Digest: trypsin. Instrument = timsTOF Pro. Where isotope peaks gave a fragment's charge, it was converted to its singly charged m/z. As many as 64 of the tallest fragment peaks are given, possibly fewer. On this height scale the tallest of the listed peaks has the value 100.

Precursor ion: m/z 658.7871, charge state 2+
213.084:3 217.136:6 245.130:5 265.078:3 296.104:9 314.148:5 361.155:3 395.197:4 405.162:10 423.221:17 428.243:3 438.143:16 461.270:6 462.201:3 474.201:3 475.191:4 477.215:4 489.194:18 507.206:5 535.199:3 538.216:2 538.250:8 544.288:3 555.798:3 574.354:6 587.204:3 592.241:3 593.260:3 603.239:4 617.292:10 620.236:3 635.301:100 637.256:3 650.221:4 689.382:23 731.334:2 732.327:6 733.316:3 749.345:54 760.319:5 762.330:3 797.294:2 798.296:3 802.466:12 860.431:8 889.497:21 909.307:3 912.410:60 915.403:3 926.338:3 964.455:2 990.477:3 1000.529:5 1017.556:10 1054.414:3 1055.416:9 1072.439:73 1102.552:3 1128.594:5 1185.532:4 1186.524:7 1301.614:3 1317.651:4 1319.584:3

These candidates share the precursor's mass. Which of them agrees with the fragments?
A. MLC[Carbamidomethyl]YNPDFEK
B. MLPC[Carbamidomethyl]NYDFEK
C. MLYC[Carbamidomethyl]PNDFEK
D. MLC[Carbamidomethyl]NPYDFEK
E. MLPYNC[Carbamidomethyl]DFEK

A
Matched b and y ions: 10 for A, 6 for B, 7 for C, 8 for D and 6 for E.

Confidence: almost certain, 99%
Ion assignments:
- 217.136: a2
- 245.130: b2
- 405.162: b3
- 423.221: y3
- 438.143: int. C[Carbamidomethyl]YN
- 474.201: int. NPDF
- 489.194: int. PDFE
- 535.199: int. C[Carbamidomethyl]YNP
- 538.250: y4
- 593.260: y9++
- 617.292: y5-H2O
- 635.301: y5
- 731.334: y6-H2O
- 732.327: y6-NH3
- 749.345: y6
- 912.410: y7
- 1054.414: y8-H2O
- 1055.416: y8-NH3
- 1072.439: y8
- 1185.532: y9